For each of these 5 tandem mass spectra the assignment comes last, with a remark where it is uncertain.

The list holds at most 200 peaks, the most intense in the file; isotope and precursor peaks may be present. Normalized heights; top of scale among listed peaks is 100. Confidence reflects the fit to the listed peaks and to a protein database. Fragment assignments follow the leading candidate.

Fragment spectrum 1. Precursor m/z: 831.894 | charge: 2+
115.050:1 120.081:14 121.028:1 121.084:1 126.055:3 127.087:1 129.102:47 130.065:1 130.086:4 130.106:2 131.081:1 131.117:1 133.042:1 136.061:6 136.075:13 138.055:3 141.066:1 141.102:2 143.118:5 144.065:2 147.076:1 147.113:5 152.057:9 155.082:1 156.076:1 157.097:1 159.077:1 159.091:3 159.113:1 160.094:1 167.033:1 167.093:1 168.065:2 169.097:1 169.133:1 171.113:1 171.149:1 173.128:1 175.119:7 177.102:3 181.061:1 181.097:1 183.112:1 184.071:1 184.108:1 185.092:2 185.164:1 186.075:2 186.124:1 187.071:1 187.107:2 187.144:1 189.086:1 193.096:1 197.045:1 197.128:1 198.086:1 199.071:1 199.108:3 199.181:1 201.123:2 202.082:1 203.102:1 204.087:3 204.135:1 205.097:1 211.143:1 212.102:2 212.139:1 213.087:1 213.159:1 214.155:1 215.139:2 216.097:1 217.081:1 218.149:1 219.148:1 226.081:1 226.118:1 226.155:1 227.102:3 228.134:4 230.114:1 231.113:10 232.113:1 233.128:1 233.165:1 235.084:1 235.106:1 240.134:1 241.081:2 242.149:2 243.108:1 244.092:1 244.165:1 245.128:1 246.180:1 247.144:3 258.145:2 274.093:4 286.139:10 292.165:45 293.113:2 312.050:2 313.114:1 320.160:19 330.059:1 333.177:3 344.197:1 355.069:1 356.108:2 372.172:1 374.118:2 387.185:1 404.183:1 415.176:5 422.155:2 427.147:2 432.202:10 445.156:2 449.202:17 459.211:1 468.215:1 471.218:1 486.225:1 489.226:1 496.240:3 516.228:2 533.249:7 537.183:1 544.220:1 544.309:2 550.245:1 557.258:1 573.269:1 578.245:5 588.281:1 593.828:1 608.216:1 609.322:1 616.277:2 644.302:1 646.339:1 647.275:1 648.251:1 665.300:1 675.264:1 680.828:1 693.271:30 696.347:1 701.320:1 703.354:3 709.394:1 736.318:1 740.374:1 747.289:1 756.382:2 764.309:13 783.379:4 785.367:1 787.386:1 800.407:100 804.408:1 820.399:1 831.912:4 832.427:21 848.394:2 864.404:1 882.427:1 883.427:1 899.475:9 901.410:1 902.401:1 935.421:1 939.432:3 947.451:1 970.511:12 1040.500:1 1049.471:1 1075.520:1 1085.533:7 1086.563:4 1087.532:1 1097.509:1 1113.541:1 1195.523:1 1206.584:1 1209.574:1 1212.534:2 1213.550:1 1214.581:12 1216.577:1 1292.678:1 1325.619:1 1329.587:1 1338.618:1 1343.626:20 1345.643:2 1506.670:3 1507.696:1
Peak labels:
  175.119 y1
  432.202 y3
  533.249 y4
  646.339 y5
  703.354 y6
  800.407 y7
  899.475 y8
  970.511 y9
  1085.533 y10
  1214.581 y11
  1343.626 y12
  157.097 b1
  320.160 b2
  449.202 b3
  578.245 b4
  693.271 b5
  764.309 b6
  415.176 y3-NH3
  783.379 y7-NH3
  1325.619 y12-H2O
  675.264 b5-H2O
  129.102 a1
  292.165 a2
  736.318 a6
  127.087 internal PG-CO
  143.118 internal AV-CO
  155.082 internal PG
  159.077 internal DA-CO
  169.133 internal VP-CO
  171.113 internal AV
  181.097 internal TP-H2O
  187.071 internal DA
  187.144 internal LT-CO
  197.128 internal VP
  199.108 internal TP
  215.139 internal LT
  286.139 internal DAV
  293.113 internal YE
  356.108 internal EED-H2O
  374.118 internal EED
  422.155 internal YEE
  445.156 internal EEDA
  537.183 internal YEED
  133.042 immonium C(cam)
  136.075 immonium Y
  130.106 a1 iso1
First choice: [Carbamidomethyl]-VYEEDAVPGLTPC[Carbamidomethyl]R
Probability correct: 0.75

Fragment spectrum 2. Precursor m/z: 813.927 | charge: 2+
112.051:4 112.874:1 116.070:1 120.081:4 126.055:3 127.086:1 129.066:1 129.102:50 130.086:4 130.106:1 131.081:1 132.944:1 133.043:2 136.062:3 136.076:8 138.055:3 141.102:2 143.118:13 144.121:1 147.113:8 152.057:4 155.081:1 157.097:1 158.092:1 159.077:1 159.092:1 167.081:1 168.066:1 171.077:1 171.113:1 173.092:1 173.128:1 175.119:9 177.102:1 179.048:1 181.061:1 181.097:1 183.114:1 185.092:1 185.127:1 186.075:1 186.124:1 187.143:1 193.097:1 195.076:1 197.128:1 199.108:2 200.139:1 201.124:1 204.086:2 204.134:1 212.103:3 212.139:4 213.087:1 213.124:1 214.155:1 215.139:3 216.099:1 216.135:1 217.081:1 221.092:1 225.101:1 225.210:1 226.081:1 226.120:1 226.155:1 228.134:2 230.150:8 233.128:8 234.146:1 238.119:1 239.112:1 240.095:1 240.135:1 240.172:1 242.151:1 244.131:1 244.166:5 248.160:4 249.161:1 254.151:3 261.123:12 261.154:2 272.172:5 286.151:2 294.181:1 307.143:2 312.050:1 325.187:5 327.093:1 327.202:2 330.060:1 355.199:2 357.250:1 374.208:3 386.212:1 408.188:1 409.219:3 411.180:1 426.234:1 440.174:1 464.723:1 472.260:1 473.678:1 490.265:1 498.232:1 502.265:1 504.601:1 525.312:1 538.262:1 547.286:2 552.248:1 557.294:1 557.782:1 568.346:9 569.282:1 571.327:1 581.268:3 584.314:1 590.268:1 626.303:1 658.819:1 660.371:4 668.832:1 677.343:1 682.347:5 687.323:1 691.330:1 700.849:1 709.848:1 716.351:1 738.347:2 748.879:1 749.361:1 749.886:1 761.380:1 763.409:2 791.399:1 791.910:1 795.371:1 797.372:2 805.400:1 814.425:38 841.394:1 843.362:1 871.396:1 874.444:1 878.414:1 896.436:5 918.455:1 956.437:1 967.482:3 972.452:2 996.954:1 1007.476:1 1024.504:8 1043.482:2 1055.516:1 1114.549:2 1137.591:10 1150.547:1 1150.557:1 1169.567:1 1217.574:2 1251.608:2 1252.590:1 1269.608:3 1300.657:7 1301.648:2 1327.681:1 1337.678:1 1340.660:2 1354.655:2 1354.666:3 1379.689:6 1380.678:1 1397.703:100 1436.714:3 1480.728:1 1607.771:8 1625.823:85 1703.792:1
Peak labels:
  147.113 y1
  248.160 y2
  547.286 y6
  660.371 y7
  797.372 y8
  896.436 y9
  1024.504 y10
  1300.657 y12
  1397.703 y13
  763.409 y14 2+
  230.150 b2
  327.202 b3
  490.265 b4
  967.482 b8
  1137.591 b10
  1379.689 b13
  1480.728 b14
  129.102 y1-H2O
  130.086 y1-NH3
  1007.476 y10-NH3
  212.139 b2-H2O
  213.124 b2-NH3
  472.260 b4-H2O
  805.400 precursor-NH3 2+
  228.134 internal IGG
  374.208 internal PYI
  502.265 internal PYIQ
  738.347 internal PYIQVD[Cation:Na]
  136.076 immonium Y
  130.106 y1-H2O iso1
  249.161 y2 iso1
First choice: TKPYIQVDIGGGQTK with a sodium ion in place of a proton (+21.982 Da); the site is not settled
Probability correct: 0.90

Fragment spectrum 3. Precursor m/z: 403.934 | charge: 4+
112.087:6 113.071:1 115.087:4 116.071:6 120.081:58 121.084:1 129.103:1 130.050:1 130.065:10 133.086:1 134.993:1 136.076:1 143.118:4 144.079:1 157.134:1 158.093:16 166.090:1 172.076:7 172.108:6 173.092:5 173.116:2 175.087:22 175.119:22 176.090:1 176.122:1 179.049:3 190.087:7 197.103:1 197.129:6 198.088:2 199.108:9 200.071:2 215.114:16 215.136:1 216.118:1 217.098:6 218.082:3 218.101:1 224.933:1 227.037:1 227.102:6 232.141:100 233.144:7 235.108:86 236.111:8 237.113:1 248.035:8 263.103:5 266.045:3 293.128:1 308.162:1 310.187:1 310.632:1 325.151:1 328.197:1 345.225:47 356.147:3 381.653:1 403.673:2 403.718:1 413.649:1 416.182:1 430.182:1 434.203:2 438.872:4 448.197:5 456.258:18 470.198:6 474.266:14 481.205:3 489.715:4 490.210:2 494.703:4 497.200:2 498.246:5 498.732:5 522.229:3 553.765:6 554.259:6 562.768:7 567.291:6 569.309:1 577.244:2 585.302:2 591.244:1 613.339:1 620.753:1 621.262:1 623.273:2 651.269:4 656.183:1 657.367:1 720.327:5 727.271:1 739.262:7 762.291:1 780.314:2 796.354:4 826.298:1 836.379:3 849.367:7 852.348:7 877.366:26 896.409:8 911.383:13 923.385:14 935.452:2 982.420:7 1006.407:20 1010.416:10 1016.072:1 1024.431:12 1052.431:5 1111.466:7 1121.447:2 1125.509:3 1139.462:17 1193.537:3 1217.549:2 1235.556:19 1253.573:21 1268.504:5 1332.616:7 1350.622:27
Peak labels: no assignments
First choice: none found

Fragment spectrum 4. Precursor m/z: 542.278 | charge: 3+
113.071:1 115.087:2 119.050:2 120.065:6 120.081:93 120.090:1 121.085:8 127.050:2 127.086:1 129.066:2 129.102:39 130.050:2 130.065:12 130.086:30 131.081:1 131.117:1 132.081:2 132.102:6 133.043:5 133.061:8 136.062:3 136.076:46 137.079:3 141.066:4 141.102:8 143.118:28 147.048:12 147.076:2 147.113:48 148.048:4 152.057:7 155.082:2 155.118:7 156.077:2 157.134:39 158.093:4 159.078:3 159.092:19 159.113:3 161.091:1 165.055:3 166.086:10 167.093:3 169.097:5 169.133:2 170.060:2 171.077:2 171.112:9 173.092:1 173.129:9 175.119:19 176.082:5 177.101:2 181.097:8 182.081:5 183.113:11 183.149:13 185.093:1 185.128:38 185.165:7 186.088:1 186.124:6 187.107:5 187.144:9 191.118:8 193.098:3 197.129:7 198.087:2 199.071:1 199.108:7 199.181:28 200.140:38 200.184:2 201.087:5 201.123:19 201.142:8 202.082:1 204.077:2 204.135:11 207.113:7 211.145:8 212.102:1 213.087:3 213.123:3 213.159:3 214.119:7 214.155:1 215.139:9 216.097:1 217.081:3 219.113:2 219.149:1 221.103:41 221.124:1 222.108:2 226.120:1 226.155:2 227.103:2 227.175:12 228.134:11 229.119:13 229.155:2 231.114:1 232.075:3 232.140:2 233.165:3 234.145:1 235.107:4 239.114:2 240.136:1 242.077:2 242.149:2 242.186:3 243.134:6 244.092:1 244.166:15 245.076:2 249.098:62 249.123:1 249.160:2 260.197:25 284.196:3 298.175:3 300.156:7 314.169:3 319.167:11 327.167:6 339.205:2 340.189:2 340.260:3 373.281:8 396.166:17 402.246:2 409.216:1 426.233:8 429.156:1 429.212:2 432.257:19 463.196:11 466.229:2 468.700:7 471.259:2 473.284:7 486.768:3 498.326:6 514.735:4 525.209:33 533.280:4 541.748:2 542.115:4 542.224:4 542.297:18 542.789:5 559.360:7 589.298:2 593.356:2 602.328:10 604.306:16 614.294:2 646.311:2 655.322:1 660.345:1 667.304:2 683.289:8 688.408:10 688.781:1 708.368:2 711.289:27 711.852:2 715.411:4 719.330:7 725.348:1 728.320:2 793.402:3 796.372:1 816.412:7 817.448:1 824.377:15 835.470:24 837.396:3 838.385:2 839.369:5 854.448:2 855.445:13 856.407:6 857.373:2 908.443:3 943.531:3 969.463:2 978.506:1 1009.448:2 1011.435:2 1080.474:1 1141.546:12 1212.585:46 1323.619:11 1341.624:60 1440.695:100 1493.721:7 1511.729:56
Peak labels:
  175.119 y1
  232.140 y2
  432.257 y4
  604.306 y6
  514.735 y10 2+
  1141.546 y11
  1212.585 y12
  1341.624 y13
  1440.695 y14
  1511.729 y15
  185.128 b2
  284.196 b3
  158.093 y1-NH3
  1011.435 y10-NH3
  1323.619 y13-H2O
  711.852 y14-H2O 2+
  1493.721 y15-H2O
  157.134 a2
  300.156 internal AVE
  314.169 internal EAL
First choice: LAVEALSSLDGDLSGR plus a sodium ion in place of a proton (+21.982 Da), site not determined
Probability correct: 0.90

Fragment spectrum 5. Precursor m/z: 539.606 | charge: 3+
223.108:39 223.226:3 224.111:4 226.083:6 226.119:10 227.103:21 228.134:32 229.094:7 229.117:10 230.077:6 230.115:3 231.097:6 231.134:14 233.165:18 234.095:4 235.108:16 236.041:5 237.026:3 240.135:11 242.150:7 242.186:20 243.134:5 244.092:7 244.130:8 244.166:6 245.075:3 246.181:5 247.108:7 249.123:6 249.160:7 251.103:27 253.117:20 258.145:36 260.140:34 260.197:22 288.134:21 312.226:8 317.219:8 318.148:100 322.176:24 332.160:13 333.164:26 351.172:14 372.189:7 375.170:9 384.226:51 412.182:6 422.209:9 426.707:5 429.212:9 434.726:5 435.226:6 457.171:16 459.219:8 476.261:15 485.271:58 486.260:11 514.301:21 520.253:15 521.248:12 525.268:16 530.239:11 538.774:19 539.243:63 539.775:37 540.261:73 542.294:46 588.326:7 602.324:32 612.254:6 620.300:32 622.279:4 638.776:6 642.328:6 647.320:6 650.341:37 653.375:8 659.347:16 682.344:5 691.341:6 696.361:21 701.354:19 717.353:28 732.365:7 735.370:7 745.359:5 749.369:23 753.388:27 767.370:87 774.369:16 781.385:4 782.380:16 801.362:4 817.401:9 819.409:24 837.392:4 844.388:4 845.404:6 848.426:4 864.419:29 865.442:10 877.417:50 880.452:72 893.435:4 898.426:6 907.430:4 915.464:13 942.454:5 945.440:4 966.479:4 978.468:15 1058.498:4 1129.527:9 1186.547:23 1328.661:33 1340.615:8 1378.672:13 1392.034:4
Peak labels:
  260.197 y2
  602.324 y5
  717.353 y6
  864.419 y7
  978.468 y8
  372.189 b3
  429.212 b4
  542.294 b5
  753.388 b7
  1129.527 b10
  242.186 y2-H2O
  1058.498 y9-NH3
  226.119 b2-NH3
  412.182 b4-NH3
  525.268 b5-NH3
  735.370 b7-H2O
  514.301 a5
First choice: [Carbamidomethyl]-KGEGLPNFDNNNIK
Probability correct: 0.60
Not ruled out: K[Carbamidomethyl]GEGLPNFDNNNIK - 0.10

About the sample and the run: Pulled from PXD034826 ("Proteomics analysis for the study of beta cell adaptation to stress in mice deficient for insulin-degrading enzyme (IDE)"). Organism(s): Mus musculus. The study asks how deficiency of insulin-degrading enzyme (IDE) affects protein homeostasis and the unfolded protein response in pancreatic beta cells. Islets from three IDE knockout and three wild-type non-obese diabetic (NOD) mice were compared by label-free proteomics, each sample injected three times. Digest: trypsin. Instrument | timsTOF. These are deconvoluted peaks, so an ion of higher charge, the precursor included, can appear at its 1+ m/z.